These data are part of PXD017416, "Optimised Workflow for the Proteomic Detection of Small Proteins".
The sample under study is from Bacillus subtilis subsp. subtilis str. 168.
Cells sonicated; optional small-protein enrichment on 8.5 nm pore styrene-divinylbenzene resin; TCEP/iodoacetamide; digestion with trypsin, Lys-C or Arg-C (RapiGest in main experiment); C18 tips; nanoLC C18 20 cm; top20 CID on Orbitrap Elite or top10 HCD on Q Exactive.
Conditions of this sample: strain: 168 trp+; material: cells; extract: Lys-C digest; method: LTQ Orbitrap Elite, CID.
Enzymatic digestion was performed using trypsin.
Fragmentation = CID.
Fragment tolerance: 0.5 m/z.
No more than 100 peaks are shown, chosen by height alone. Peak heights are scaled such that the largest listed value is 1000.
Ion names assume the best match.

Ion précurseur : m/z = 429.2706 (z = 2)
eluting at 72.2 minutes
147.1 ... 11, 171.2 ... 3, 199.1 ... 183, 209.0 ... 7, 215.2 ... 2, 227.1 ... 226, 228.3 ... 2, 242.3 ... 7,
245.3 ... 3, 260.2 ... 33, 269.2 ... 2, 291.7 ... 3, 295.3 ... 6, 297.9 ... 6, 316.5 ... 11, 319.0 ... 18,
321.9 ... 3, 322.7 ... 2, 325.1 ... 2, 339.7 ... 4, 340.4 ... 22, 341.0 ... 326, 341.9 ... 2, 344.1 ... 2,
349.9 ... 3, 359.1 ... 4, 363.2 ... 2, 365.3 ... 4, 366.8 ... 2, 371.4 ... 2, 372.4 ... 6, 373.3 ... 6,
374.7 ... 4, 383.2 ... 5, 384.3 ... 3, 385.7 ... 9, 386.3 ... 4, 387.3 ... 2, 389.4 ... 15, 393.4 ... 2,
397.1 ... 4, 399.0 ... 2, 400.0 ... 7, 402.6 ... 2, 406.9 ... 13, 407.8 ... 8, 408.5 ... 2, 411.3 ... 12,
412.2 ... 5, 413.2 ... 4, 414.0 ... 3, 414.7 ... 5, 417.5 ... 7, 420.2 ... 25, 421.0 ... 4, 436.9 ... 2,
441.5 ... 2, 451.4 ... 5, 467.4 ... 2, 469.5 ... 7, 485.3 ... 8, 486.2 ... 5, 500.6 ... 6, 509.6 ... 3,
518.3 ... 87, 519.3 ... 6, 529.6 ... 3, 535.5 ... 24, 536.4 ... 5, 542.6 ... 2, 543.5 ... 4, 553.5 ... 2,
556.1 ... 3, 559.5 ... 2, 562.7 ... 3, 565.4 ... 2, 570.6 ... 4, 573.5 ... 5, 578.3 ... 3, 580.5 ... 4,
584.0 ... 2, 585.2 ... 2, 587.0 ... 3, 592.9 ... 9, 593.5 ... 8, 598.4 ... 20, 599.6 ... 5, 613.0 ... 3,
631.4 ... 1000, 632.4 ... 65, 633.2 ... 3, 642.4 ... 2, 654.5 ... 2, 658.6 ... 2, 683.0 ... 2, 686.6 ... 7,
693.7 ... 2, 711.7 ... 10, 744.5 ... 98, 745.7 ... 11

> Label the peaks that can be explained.
260.2 y2+ +IK | 518.3 y4+ +EE | 631.4 y5+ +L | 744.5 y6+ +L | 227.1 b2+ +IL | 340.4 b3+ +L | 598.4 b5+ +EE | 199.1 a2+ | 519.3 y4+ 13C | 599.6 b5+ 13C | 632.4 y5+ 13C | 745.7 y6+ 13C

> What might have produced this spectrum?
{"ILLEEIK": "firm"}

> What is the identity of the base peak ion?
Ion: y5+. m/z: 631.4. Corresponds to the last 5 residues (LEEIK), charge 1+.

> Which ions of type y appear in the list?
y2, y4, y5 and y6.